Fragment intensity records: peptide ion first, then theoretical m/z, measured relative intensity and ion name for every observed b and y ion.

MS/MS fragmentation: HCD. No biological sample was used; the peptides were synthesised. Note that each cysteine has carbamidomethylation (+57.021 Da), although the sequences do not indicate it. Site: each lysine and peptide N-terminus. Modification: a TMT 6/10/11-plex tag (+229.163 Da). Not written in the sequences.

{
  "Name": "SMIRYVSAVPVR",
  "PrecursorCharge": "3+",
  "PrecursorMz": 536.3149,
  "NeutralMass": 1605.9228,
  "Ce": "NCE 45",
  "peaks": [[175.12, 10000, "y1"], [186.12, 300, "y3++"], [274.19, 500, "y2"], [317.20, 1400, "b1"], [359.22, 1400, "b4++"], [371.24, 2400, "y3"], [448.24, 3799, "b2"], [470.31, 800, "y4"], [533.80, 2100, "b7++"], [541.35, 700, "y5"], [561.33, 1500, "b3"], [569.32, 3601, "b8++"], [618.85, 900, "b9++"], [628.38, 3101, "y6"], [645.87, 300, "y11++"], [727.45, 1000, "y7"], [890.51, 1400, "y8"], [1137.63, 600, "b8"]]
}

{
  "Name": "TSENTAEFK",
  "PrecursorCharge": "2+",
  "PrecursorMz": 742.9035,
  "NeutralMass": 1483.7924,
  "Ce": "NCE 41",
  "peaks": [[331.22, 6201, "b1"], [376.28, 8301, "y1"], [418.25, 3301, "b2"], [523.34, 10000, "y2"], [547.29, 4800, "b3"], [652.39, 3899, "y3"], [661.34, 4299, "b4"], [723.42, 2700, "y4"], [762.38, 5200, "b5"], [824.47, 2600, "y5"], [833.42, 3999, "b6"], [938.51, 2500, "y6"], [962.46, 6299, "b7"], [1109.53, 3101, "b8"], [1154.59, 1400, "y8"]]
}

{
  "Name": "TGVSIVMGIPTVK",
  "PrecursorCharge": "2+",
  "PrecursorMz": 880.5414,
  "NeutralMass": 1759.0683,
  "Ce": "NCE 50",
  "peaks": [[331.22, 3999, "b1"], [376.28, 3501, "y1"], [388.24, 6802, "b2"], [475.34, 1300, "y2"], [487.31, 6099, "b3"], [574.34, 10000, "b4"], [576.39, 500, "y3"], [673.44, 1300, "y4"], [687.42, 3899, "b5"], [786.49, 2300, "b6"], [917.53, 500, "b7"], [974.55, 400, "b8"]]
}

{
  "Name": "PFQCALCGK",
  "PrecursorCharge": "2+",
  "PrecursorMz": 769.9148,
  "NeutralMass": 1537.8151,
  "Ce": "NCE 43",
  "peaks": [[327.22, 1400, "b1"], [376.28, 6201, "y1"], [433.30, 8799, "y2"], [474.29, 9800, "b2"], [593.33, 10000, "y3"], [602.35, 8799, "b3"], [706.41, 4800, "y4"], [762.38, 7402, "b4"], [777.45, 3501, "y5"], [833.42, 5898, "b5"], [937.48, 2700, "y6"], [946.50, 1700, "b6"], [1065.54, 600, "y7"], [1106.53, 700, "b7"]]
}

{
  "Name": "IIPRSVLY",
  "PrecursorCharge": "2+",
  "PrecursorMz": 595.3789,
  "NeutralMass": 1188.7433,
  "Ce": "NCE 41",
  "peaks": [[182.08, 1500, "y1"], [295.17, 1100, "y2"], [343.25, 4900, "b1"], [355.25, 1700, "b4++"], [398.77, 1300, "b5++"], [448.30, 1000, "b6++"], [456.34, 10000, "b2"], [504.84, 500, "b7++"], [734.42, 3301, "y6"], [847.50, 2100, "y7"]]
}

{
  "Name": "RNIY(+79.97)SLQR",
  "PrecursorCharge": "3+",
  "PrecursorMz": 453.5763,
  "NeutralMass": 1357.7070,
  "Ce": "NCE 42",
  "peaks": [[175.12, 10000, "y1"], [193.64, 3601, "b1++"], [250.66, 3999, "b2++"], [303.18, 3999, "y2"], [307.20, 3000, "b3++"], [386.27, 1000, "b1"], [416.26, 2400, "y3"], [428.72, 5200, "b4++"], [472.23, 3401, "b5++"], [500.31, 500, "b2"], [503.29, 6899, "y4"], [528.78, 400, "b6++"], [592.80, 500, "b7++"], [613.40, 200, "b3"], [746.32, 2200, "y5"], [856.43, 100, "b4"], [859.41, 500, "y6"], [943.46, 300, "b5"], [973.45, 200, "y7"]]
}

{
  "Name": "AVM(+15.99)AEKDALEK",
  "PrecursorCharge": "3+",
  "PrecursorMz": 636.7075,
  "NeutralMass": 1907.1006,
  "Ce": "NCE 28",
  "peaks": [[376.28, 2500, "y1"], [581.37, 2500, "y6++"], [610.34, 10000, "b7++"], [689.44, 5000, "y4"]]
}

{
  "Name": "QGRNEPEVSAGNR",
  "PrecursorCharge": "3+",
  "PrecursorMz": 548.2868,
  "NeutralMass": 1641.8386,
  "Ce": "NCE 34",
  "peaks": [[175.12, 1600, "y1"], [286.18, 1100, "b3++"], [343.20, 700, "b4++"], [346.18, 400, "y3"], [358.23, 400, "b1"], [407.72, 10000, "b5++"], [415.21, 900, "y8++"], [417.22, 500, "y4"], [456.25, 100, "b6++"], [504.25, 2100, "y5"], [520.77, 3000, "b7++"], [570.30, 1100, "b8++"], [603.32, 1700, "y6"], [613.82, 1300, "b9++"], [614.81, 200, "y11++"], [643.32, 400, "y12++"], [649.34, 1000, "b10++"], [677.85, 1400, "b11++"], [732.36, 400, "y7"], [734.87, 2400, "b12++"], [829.42, 4600, "y8"], [958.46, 200, "y9"]]
}

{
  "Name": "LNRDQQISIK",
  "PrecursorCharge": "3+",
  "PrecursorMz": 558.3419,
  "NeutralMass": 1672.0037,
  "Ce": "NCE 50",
  "peaks": [[307.20, 700, "b3++"], [343.25, 5400, "b1"], [364.72, 4199, "b4++"], [376.28, 10000, "y1"], [428.75, 1300, "b5++"], [457.30, 4399, "b2"], [473.30, 400, "y6++"], [489.36, 2700, "y2"], [492.77, 2400, "b6++"], [549.32, 400, "b7++"], [576.39, 5498, "y3"], [592.83, 200, "b8++"], [613.40, 700, "b3"], [689.48, 1300, "y4"], [728.43, 4099, "b4"], [817.53, 300, "y5"], [856.48, 2000, "b5"], [984.54, 1000, "b6"], [1097.63, 200, "b7"]]
}

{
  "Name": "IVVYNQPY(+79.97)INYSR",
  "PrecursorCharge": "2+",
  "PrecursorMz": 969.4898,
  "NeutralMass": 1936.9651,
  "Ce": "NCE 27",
  "peaks": [[175.12, 2500, "y1"], [262.15, 1801, "y2"], [343.25, 10000, "b1"], [425.21, 1000, "y3"], [442.32, 9902, "b2"], [539.26, 1400, "y4"], [541.39, 8901, "b3"], [652.34, 600, "y5"], [704.45, 3999, "b4"], [818.50, 3899, "b5"], [946.56, 7700, "b6"], [992.42, 6802, "y7"], [1120.48, 400, "y8"], [1234.53, 2300, "y9"], [1397.59, 2800, "y10"], [1496.66, 2000, "y11"], [1595.73, 2000, "y12"]]
}

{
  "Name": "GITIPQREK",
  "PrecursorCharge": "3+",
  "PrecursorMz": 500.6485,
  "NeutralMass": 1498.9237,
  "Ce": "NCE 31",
  "peaks": [[376.28, 200, "y1"], [443.77, 100, "y5++"], [498.31, 100, "b7++"], [501.32, 10000, "b3"], [505.32, 200, "y2"], [614.41, 500, "b4"]]
}

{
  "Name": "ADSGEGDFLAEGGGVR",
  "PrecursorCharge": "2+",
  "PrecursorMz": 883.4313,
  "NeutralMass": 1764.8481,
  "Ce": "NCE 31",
  "peaks": [[175.12, 3201, "y1"], [274.19, 300, "y2"], [301.21, 2900, "b1"], [331.21, 300, "y3"], [388.23, 500, "y4"], [416.23, 10000, "b2"], [445.25, 6499, "y5"], [503.27, 1400, "b3"], [560.29, 700, "b4"], [574.29, 700, "y6"], [645.33, 900, "y7"], [689.33, 1700, "b5"], [746.35, 300, "b6"], [758.42, 400, "y8"], [861.38, 4199, "b7"], [905.48, 3899, "y9"], [1008.45, 700, "b8"], [1020.51, 100, "y10"], [1077.53, 600, "y11"], [1121.53, 400, "b9"], [1192.57, 200, "b10"]]
}

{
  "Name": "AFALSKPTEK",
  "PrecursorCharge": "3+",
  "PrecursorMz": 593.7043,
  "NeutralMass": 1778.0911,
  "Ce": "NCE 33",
  "peaks": [[301.21, 3301, "b1"], [352.21, 400, "y4++"], [376.28, 3301, "y1"], [448.28, 1300, "b2"], [505.32, 700, "y2"], [519.31, 1600, "b3"], [530.84, 1200, "y5++"], [538.85, 10000, "b6++"], [574.36, 3000, "y6++"], [587.37, 1500, "b7++"], [606.37, 500, "y3"], [630.90, 1700, "y7++"], [632.40, 1400, "b4"], [666.42, 2000, "y8++"], [702.42, 1600, "b9++"], [703.42, 6201, "y4"], [719.43, 500, "b5"], [739.95, 3101, "y9++"], [1076.69, 200, "b6"], [1147.71, 200, "y6"]]
}